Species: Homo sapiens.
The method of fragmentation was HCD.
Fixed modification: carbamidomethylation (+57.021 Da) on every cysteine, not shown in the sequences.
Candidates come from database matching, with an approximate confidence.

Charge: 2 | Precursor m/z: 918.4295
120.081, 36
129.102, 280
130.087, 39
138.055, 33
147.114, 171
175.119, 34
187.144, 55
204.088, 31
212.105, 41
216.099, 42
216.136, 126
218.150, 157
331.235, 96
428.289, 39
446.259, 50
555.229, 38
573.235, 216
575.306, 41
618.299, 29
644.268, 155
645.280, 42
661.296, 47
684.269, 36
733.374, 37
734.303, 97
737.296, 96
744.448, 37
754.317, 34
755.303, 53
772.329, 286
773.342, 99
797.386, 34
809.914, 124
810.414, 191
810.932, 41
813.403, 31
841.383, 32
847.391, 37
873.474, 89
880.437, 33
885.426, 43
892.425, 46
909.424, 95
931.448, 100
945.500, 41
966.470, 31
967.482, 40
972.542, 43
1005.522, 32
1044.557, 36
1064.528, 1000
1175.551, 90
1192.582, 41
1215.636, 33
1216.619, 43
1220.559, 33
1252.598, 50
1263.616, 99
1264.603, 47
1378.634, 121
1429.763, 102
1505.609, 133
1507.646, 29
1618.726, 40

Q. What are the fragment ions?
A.
ion	m/z
y10	1064.53
b7	772.33
y1-H2O	129.10
b5	573.24
y1	147.11
y2	218.15
b6	644.27
b14	1505.61
SK internal	216.14
y13	1378.63
y12	1263.62
y3	331.24
precursor-H2O++	909.42
y11-NH3	1175.55
b7-NH3	755.30
y4	446.26
y5	575.31
y11	1192.58
y9	967.48
b15	1618.73
y1-NH3	130.09
b5-H2O	555.23
y7	733.37
immonium F	120.08
b7-H2O	754.32
y15++	797.39
y8	880.44

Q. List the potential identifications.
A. [Gln->pyro-Glu]-QMSKDAQPSFSAEDIAK, 99%

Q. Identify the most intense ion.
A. For m/z 1064.528, the assignment is y10: the last 10 residues (PSFSAEDIAK), charge 1+.

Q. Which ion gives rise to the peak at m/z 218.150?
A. The peak at m/z 218.150 is assigned to y2, which represents the last 2 residues (AK), charge 1+.

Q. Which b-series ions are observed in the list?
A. b5, b6, b7, b14 and b15.